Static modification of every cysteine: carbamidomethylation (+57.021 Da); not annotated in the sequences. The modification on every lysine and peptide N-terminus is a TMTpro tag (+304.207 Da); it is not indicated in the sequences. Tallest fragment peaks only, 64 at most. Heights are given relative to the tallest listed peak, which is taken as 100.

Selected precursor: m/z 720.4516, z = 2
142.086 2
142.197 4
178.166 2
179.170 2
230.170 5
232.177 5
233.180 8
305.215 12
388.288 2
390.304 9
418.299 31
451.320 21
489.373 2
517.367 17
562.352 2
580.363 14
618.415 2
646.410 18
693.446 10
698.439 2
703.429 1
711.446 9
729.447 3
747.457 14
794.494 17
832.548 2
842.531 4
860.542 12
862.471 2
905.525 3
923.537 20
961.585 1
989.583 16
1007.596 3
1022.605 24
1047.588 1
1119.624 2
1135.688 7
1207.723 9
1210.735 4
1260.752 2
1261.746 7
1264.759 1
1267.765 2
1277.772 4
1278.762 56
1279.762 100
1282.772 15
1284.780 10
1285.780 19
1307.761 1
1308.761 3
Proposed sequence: LVETLEK, 99%
Modified residues: only the fixed ones
Chemical formula: C53[13C]14H116N10[15N]4O19
Monoisotopic mass: 1438.8892 Da
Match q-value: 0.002
Protein match: Mitogen-activated protein kinase kinase kinase 5 (Map3k5, O35099)
Neutral mass: 1438.889 Da
Order taken from the database: none
Peak identities: 451.320 y1 +K, 580.363 y2 +E, 693.446 y3 +L, 794.494 y4 +T, 923.537 y5 +E, 1022.605 y6 +V, 418.299 b1 +L, 517.367 b2 +V, 646.410 b3 +E, 747.457 b4 +T, 860.542 b5 +L, 989.583 b6 +E, 562.352 y2-H2O, 905.525 y5-H2O, 729.447 b4-H2O, 842.531 b5-H2O, 390.304 a1, 489.373 a2, 618.415 a3, 832.548 a5, 961.585 a6, 711.446 parent-H2O++, 305.215 tag ion

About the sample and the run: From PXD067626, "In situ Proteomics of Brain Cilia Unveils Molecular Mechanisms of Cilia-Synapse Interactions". The biological source of the sample is Mus musculus. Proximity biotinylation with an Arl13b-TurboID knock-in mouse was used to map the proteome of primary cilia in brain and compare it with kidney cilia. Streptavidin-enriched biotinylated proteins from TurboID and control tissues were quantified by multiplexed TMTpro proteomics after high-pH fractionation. Digested with trypsin. Ion dissociation was performed by HCD.